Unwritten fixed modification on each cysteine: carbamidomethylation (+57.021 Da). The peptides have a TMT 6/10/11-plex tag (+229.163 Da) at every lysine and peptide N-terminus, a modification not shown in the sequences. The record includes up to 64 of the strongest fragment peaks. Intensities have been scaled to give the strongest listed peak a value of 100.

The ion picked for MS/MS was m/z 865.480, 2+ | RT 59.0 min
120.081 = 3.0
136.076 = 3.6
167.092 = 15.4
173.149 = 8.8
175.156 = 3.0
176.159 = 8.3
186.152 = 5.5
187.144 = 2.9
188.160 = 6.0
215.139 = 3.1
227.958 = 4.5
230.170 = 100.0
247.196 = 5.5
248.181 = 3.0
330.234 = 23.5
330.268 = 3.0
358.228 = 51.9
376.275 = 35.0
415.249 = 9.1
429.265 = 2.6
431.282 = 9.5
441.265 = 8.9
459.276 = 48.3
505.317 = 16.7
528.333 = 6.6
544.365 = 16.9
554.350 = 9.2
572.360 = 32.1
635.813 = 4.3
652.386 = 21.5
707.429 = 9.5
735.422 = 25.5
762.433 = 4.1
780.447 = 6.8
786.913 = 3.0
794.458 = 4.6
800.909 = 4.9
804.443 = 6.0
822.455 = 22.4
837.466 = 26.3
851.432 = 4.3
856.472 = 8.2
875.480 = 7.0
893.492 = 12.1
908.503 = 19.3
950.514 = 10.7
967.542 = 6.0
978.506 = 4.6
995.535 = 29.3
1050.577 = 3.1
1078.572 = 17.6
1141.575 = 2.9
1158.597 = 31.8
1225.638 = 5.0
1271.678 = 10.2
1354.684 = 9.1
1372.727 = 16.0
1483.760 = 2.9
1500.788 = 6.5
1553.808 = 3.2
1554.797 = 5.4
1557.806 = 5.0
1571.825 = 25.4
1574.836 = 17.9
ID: QTIYSAGQFEK (0.99)
Modifications: only the fixed ones
Molecular formula: C73[13C]8H126N16[15N]2O23
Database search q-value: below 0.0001
Protein's organism: Drosophila melanogaster
Observed mass: 1728.945 Da
Assigned peaks: imm(F) (120.08) | imm(Y) (136.08) | TI-CO internal (187.14) | TI internal (215.14) | tag ion (230.17) | a1 (330.23) | b1 (358.23) | y1 (376.28) | a2 (431.28) | b2-H2O (441.27) | b2 (459.28) | y2 (505.32) | a3 (544.37) | b3-H2O (554.35) | b3 (572.36) | y3 (652.39) | a4 (707.43) | b4 (735.42) | y4-H2O (762.43) | y4 (780.45) | a5 (794.46) | b5-H2O (804.44) | b5 (822.46) | y5 (837.47) | precursor-H2O(2+) (856.47) | b6-H2O (875.48) | b6 (893.49) | y6 (908.50) | b7 (950.51) | y7-NH3 (978.51) | y7 (995.54) | a8 (1050.58) | b8 (1078.57) | y8-NH3 (1141.58) | y8 (1158.60) | b9 (1225.64) | y9 (1271.68) | b10 (1354.68) | y10 (1372.73)

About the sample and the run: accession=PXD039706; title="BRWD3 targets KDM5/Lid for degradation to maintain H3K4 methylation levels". Organism: Drosophila melanogaster. Sample conditions: material: embryos; time: 18-24 h after egg laying; extract: anti-HA immunoprecipitation; mixed conditions: BRWD3-HA IP and Oregon-R control IP, 3 replicates each. The protein sample was treated with trypsin for digestion. Acquisition details: instrument Orbitrap Fusion, fragmentation HCD.